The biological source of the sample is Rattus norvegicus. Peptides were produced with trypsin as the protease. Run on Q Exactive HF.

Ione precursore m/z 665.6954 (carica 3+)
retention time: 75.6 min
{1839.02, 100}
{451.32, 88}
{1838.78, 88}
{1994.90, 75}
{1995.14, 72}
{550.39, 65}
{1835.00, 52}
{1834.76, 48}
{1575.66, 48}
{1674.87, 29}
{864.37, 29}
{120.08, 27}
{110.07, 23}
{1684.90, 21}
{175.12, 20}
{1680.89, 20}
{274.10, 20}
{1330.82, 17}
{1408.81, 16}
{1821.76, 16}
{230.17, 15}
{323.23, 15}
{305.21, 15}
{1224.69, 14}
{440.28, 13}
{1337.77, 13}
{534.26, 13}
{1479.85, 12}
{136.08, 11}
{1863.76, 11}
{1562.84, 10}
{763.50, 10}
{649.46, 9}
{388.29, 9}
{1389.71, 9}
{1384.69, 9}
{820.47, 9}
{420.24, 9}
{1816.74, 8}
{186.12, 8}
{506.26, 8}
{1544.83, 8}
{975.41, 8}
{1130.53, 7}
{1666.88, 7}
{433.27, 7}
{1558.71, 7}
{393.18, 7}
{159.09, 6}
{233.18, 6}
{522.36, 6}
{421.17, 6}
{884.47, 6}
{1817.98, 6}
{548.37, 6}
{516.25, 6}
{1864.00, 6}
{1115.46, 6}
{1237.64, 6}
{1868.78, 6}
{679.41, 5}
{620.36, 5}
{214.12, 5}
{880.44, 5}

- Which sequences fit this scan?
  1) TGDFLIEVNNENVVK[TMTpro], high

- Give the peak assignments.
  [(451.32, "y1+"), (550.39, "y2+"), (649.46, "y3+"), (763.50, "y4+"), (274.10, "b3+"), (421.17, "b4+"), (534.26, "b5+"), (516.25, "b5-H2O+"), (393.18, "a4+"), (506.26, "a5+"), (120.08, "immonium F"), (305.21, "cleaved tag")]

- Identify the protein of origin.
  SH3 and multiple ankyrin repeat domains protein 2 (Shank2, Q9QX74), residues 303 to 317.

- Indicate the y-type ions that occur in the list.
  y1, y2, y3 and y4.

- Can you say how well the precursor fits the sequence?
  The theoretical m/z is 665.6954, which gives an error of -0.1 ppm.